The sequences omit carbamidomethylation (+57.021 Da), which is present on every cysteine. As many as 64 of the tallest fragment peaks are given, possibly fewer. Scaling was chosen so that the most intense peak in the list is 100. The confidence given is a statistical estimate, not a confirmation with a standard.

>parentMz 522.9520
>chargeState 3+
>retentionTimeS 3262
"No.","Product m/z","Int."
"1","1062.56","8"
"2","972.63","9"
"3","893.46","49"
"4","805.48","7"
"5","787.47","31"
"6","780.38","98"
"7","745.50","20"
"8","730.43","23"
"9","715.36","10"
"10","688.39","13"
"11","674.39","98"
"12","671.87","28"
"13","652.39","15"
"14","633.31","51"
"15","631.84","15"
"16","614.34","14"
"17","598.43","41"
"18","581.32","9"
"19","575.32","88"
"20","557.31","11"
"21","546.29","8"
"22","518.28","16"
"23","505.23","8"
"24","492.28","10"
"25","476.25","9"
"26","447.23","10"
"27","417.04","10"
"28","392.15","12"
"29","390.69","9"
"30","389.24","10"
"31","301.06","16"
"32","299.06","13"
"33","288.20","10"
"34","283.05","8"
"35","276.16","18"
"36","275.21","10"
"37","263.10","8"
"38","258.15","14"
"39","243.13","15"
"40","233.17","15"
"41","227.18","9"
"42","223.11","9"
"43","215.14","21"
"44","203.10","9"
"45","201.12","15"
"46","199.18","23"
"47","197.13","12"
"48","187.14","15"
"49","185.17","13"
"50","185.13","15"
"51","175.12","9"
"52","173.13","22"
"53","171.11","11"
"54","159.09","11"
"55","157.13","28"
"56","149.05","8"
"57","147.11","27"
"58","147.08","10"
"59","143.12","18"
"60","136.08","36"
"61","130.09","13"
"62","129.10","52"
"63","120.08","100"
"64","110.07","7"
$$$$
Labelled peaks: 147.11 -> y1 +K | 276.16 -> y2 +E | 389.24 -> y3 +I | 518.28 -> y4 +E | 633.31 -> y5 +D | 780.38 -> y6 +F | 390.69 -> y6^2 | 893.46 -> y7 +L | 476.25 -> b4 | 575.32 -> b5 +V | 674.39 -> b6 +V | 787.47 -> b7 +L | 129.10 -> y1-H2O | 130.09 -> y1-NH3 | 258.15 -> y2-H2O | 557.31 -> b5-H2O | 215.14 -> internal-EI-CO | 243.13 -> internal-EI | 263.10 -> internal-FD | 392.15 -> internal-FDE | 505.23 -> internal-LFDE | 546.29 -> internal-PYSVV | 120.08 -> immonium F | 136.08 -> immonium Y
Sequence: KPYSVVLFDEIEK
Reliability: very high
Runners-up: none found
PTMs: none
Backbone bonds with an ion: 9 of 12
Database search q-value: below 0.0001
Neutral mass: 1565.834 Da

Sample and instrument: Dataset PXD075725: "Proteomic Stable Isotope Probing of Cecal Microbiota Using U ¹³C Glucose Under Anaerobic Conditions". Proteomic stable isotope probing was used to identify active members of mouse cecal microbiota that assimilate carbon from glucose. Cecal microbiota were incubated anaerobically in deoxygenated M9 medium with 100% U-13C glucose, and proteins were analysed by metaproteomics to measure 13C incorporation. Sample details: organism: mouse cecal microbiota; treatment: 100% U-13C glucose labelling; medium: deoxygenated M9 medium with 0.3 g/L sodium thioglycolate; setting: anaerobic incubation. enzyme=trypsin. Spectra were acquired by HCD fragmentation; the instrument was Orbitrap Fusion Lumos.